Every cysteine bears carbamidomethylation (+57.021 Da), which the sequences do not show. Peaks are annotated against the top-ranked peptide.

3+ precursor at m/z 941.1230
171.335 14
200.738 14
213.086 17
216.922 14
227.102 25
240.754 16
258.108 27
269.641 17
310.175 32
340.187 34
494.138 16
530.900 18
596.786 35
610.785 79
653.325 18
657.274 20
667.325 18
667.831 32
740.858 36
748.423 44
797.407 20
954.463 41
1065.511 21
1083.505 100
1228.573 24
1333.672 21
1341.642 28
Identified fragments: b9+ 1083.505; b10++ 610.785; y6+ 748.423; b8+ 954.463; b12++ 740.858; internal PEL 340.187; y2+ 310.175; y11+ 1341.642; b2+ 258.108; internal PE 227.102; y10+ 1228.573; y9+ 1065.511; b13++ 797.407; b11++ 667.325; internal DP 213.086
Assignment: EQIPTRNDEHLFLYSDDPELVYK, probable, 90%
Modifications: none
Molecular formula: C127H189N31O42
Monoisotopic mass: 2820.3606 Da
Precursor mass error: -4.8 ppm
Share of listed intensity explained: 70%
Bonds covered: 10 of 22
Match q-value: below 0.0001
Protein: Anaerobic ribonucleoside-triphosphate reductase (Fjoh_4058, A5FCK4)
Organism: Flavobacterium johnsoniae
Neutral mass: 2820.347 Da
Stretches of unproven order: E1-Q2, I3-D8, S15-D17, P18-V21, Y22-K23

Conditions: Species sampled: Flavobacterium johnsoniae UW101. Sample details: strain: UW101; extract: SDS-PAGE gel bands, trypsin digest. The sample was digested using trypsin. MS/MS acquired on Orbitrap Fusion Lumos.